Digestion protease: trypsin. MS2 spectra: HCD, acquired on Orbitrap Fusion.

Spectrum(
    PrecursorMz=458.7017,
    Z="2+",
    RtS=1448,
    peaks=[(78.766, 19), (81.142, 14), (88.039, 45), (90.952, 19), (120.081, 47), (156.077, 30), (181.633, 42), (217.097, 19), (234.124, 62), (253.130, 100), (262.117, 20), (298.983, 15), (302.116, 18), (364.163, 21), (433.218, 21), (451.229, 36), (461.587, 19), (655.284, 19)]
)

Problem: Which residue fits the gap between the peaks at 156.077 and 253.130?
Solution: The interval measures 97.053 and matches proline (P), residue mass 97.053.

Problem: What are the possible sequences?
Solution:
* NFGM(ox)PTPH (prob. 99%)

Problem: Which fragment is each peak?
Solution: 120.081: imm(F) | 156.077: y1 | 234.124: a2 | 253.130: y2 | 262.117: b2 | 302.116: b3-NH3 | 433.218: y4-H2O | 451.229: y4 | 655.284: y6

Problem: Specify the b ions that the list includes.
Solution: b2.

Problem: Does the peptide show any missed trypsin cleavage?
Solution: No, none.